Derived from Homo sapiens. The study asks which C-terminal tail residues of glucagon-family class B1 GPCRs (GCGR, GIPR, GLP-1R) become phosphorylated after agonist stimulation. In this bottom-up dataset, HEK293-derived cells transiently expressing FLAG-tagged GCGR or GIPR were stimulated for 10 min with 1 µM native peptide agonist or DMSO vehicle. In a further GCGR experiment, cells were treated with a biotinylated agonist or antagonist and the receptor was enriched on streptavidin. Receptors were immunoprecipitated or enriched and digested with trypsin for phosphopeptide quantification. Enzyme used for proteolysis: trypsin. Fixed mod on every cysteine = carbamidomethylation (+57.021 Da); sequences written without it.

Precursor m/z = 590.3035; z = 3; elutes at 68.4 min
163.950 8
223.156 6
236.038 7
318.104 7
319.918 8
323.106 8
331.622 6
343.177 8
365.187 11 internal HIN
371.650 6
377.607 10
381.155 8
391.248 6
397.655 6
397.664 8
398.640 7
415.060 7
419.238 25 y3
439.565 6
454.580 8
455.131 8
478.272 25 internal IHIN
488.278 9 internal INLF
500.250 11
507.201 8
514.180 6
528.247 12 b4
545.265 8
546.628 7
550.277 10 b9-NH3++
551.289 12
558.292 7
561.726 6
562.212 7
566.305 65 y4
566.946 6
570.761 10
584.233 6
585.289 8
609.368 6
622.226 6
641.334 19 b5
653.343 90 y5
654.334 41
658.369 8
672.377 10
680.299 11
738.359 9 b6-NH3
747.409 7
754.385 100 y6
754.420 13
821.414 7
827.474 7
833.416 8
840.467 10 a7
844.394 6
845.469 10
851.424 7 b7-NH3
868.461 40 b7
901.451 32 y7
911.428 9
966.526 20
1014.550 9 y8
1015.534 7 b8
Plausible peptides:
#1 NYIHINLFTSFMLR	99%
Modifications: none
Theoretical neutral mass: 1767.9130 Da
Cleavages seen: 8 of 13
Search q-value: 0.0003
Source protein: Gastric inhibitory polypeptide receptor (GIPR, P48546)
Taxon: Homo sapiens
Measured neutral mass: 1767.889 Da
Residues the ladder does not order: N1-H4, M12-R14